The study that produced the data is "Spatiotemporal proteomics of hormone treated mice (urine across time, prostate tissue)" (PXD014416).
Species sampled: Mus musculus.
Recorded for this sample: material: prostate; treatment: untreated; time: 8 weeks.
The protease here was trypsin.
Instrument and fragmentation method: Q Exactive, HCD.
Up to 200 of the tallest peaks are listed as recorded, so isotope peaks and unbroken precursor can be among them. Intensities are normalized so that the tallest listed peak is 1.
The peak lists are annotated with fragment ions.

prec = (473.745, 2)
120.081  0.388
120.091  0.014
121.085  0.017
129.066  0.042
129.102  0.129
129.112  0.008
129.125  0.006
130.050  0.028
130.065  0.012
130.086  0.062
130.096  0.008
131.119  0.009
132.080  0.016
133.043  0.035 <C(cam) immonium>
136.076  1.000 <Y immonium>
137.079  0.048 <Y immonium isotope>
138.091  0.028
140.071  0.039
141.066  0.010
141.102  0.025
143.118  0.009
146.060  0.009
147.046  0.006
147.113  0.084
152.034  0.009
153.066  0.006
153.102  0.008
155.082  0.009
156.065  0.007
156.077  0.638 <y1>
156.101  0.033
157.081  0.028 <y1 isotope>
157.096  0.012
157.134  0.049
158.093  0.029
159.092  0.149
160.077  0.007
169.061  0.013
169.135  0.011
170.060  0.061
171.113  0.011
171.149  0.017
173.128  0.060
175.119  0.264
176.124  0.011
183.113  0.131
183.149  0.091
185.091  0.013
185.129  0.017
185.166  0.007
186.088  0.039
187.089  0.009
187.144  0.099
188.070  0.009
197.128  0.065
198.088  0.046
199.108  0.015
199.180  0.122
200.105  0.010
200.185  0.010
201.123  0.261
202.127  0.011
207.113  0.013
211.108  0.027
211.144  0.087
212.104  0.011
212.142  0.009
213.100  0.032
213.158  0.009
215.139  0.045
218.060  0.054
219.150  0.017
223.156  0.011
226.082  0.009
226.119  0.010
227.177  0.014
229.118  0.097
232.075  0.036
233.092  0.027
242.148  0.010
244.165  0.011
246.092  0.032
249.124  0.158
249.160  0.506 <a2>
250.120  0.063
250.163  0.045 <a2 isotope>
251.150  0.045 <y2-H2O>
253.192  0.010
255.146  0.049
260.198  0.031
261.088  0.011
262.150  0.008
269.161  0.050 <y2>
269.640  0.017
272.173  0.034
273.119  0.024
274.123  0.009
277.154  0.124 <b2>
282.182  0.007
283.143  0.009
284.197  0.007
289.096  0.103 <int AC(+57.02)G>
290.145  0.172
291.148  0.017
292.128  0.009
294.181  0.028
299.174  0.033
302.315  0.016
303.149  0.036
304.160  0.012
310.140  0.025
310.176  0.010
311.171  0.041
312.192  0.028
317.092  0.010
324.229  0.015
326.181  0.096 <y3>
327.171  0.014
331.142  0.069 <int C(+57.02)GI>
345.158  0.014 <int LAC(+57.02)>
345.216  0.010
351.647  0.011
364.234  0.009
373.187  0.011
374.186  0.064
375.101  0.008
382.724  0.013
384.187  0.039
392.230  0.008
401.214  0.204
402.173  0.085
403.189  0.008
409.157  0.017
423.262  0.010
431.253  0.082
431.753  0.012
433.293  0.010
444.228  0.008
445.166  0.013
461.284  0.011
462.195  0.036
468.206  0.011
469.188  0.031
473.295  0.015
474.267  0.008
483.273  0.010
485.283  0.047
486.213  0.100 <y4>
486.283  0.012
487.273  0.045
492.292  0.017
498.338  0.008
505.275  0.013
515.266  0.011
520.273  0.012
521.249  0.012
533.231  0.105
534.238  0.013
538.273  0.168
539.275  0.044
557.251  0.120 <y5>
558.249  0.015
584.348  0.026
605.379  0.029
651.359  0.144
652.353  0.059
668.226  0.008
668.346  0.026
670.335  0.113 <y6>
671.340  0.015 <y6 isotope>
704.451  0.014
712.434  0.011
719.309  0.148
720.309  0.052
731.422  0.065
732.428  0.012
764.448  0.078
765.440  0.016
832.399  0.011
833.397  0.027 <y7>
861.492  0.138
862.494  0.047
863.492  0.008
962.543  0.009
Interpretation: LYLAC(+57.02)GIH (confidence 99%)
Modifications: carbamidomethylation on C5
Chemical formula: C43H67N11O11S
Monoisotopic mass: 945.4742 Da
Explained intensity: 34%
Bond coverage: 7 of 7
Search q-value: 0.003
Neutral mass: 945.475 Da
Specificity: one end was not made by the enzyme
Stretches of unproven order: none